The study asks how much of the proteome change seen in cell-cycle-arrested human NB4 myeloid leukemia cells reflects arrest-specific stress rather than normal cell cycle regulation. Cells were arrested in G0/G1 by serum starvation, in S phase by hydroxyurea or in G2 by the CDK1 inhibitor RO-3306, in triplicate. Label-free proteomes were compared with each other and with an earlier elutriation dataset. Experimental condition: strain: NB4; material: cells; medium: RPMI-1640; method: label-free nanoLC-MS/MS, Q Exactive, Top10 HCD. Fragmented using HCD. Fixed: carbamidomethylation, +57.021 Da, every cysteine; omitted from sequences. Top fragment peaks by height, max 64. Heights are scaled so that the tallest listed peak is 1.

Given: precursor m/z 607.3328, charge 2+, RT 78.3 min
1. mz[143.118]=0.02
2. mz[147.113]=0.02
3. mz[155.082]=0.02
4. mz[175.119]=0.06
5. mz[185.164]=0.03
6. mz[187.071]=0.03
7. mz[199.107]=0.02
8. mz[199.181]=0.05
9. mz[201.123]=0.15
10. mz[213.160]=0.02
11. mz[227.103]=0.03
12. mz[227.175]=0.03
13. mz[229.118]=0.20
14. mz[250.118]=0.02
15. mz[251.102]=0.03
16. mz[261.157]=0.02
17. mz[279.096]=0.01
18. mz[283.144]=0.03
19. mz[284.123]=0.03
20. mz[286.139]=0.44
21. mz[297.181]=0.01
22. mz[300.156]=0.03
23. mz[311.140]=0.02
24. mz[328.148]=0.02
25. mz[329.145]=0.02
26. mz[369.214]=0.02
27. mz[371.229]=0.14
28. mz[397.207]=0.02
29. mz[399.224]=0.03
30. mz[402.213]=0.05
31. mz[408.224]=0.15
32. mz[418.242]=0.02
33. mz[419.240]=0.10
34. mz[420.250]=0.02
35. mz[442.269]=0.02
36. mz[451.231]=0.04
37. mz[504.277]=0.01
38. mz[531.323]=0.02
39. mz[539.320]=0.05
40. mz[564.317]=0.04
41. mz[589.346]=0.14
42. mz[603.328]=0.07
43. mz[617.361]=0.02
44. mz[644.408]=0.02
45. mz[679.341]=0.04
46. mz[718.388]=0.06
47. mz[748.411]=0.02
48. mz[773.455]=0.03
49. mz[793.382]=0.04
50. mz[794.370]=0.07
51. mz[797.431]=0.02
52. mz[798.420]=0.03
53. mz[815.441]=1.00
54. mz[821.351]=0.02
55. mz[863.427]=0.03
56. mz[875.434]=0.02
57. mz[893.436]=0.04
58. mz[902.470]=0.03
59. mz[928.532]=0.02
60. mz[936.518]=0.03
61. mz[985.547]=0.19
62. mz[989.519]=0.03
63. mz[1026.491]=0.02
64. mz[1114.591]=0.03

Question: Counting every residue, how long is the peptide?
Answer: A total of 11 residues.

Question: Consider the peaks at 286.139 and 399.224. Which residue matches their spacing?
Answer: Observed 113.085, residue mass 113.084, matched to leucine or isoleucine (L/I).

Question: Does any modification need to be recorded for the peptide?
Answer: No, none.

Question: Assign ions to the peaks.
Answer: 175.119 y1; 419.240 y3; 589.346 y5; 718.388 y6; 815.441 y7; 408.224 y7(2+); 928.532 y8; 985.547 y9; 1114.591 y10; 229.118 b2; 286.139 b3; 399.224 b4; 402.213 y3-NH3; 797.431 y7-H2O; 798.420 y7-NH3; 201.123 a2; 371.229 a4; 187.071 internal EG; 199.107 internal PE-CO; 227.103 internal PE; 284.123 internal PEG; 300.156 internal EGL; 397.207 internal EGLP

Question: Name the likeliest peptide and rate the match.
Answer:
1. VEGLPEGIPFR (99%)

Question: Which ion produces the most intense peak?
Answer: The ion at m/z 815.441 is y7, corresponding to the last 7 residues (PEGIPFR), charge 1+.

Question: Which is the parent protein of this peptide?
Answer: General transcription factor II-I (GTF2I, P78347), residues 399 to 409.